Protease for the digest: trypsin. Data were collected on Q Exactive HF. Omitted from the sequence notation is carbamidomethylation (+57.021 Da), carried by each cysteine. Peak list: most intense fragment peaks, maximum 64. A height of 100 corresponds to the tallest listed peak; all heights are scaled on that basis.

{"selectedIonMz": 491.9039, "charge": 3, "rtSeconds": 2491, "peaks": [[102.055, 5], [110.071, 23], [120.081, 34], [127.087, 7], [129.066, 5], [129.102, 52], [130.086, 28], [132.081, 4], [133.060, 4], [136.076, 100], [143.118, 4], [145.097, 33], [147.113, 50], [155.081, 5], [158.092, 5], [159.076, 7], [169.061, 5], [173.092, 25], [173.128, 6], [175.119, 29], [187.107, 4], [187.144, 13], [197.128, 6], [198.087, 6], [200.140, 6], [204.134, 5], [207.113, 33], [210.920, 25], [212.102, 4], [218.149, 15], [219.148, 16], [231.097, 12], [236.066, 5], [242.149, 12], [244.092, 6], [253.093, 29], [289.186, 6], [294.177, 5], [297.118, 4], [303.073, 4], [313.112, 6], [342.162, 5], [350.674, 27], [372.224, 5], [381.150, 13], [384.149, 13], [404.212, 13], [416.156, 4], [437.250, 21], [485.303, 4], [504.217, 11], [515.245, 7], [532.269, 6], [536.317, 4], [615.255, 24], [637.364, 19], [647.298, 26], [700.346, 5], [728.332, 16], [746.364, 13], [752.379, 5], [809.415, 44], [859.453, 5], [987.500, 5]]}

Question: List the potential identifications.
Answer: AYDHQLVDQS[+27.9949]AAK - 0.90

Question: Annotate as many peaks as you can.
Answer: immonium H (110.071) | y_1-18 (129.102) | y_1-17 (130.086) | immonium Y (136.076) | y_3^2+ (145.097) | y_1 (147.113) | y_2-18 (200.140) | a_2 (207.113) | y_2 (218.149) | int. QL (242.149) | int. DQ (244.092) | int. DH (253.093) | y_3 (289.186) | int. DHQ (381.150) | y_4 (404.212) | int. YDH (416.156) | y_5-17 (515.245) | y_5 (532.269) | b_5 (615.255) | y_6 (647.298) | b_6 (728.332) | y_7 (746.364) | y_8 (859.453) | y_9 (987.500)

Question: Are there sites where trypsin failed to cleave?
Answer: None were missed.

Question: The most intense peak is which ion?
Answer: Ion: immonium Y. m/z: 136.076. Corresponds to the immonium ion of tyrosine.

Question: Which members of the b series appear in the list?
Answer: b5 and b6.